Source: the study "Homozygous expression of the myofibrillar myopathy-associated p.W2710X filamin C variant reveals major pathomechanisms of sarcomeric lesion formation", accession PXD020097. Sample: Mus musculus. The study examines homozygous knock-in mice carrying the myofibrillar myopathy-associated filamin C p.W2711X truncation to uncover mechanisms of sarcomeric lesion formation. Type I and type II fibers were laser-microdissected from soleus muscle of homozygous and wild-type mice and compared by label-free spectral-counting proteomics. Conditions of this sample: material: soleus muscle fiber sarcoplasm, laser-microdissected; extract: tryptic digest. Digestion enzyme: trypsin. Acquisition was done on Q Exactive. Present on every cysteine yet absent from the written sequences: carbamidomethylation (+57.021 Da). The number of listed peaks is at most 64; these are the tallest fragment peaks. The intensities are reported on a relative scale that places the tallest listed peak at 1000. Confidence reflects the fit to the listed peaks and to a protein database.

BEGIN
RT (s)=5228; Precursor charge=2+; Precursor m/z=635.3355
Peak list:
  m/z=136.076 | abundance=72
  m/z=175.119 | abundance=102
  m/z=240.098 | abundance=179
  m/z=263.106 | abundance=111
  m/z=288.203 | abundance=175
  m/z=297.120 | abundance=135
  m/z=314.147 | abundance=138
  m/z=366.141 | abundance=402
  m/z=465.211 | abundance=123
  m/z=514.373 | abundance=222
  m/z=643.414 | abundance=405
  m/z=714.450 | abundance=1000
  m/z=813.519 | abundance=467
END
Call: [Gln->pyro-Glu]-QQGCVAELLLR
How sure: confident, 99%
Modified residues: cyclisation to pyroglutamate on the N-terminus
Mass error: +1.4 ppm
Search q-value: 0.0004
Protein match: Obscurin (Obscn, A2AAJ9)
Protein positions: 4884-4894
Taxon: Mus musculus
Order not fixed by the main ion series: Q1-Q2
Ion assignments: 175.119 y1 | 288.203 y2 | 514.373 y4 | 643.414 y5 | 714.450 y6 | 813.519 y7 | 240.098 b2 | 297.120 b3